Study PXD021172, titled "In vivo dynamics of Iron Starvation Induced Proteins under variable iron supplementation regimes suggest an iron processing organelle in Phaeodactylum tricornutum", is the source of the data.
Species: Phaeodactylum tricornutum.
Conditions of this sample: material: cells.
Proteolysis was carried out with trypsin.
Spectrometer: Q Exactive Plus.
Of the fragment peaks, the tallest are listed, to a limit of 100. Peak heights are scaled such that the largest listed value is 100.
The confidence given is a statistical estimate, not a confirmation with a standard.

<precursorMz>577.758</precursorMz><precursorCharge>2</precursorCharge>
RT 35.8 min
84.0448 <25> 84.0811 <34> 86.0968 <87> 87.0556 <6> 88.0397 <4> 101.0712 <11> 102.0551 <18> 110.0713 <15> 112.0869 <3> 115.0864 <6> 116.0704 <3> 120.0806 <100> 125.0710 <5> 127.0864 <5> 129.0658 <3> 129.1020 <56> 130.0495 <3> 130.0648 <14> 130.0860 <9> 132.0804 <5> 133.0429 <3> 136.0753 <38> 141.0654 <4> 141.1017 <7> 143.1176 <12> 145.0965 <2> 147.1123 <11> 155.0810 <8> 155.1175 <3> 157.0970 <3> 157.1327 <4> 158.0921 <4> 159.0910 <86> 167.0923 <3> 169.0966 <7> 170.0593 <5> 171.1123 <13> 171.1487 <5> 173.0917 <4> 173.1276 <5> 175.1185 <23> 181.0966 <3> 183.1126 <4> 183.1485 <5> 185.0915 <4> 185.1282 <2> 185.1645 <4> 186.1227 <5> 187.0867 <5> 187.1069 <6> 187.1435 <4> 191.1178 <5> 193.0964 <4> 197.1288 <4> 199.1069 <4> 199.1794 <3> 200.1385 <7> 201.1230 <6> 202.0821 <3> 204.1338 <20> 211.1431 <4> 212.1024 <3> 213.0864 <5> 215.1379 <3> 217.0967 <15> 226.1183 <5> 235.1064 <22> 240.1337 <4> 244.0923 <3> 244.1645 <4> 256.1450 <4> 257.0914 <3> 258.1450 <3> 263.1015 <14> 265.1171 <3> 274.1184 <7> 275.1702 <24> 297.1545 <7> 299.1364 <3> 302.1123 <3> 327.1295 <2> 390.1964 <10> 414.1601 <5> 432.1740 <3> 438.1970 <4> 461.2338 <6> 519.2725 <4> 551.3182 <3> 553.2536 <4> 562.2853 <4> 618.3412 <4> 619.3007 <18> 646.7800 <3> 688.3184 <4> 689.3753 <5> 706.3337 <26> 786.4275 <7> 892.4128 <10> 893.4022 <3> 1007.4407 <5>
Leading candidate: FDWSGTADAK[Carbamidomethyl] [35%]; else FDWSGTAD[Carbamidomethyl]AK [30%]
These differ only in where the modification sits.
Neutral mass: 1153.501 Da
Interpreted peaks for the first candidate: 204.1338 is y1 | 275.1702 is y2 | 390.1964 is y3 | 461.2338 is y4 | 562.2853 is y5 | 619.3007 is y6 | 706.3337 is y7 | 892.4128 is y8 | 1007.4407 is y9 | 263.1015 is b2 | 186.1227 is y1-H2O | 187.1069 is y1-NH3 | 258.1450 is y2-NH3 | 688.3184 is y7-H2O | 438.1970 is y8-NH3^2 | 235.1064 is a2 | 88.0397 is imm D | 120.0806 is imm F | 159.0910 is imm W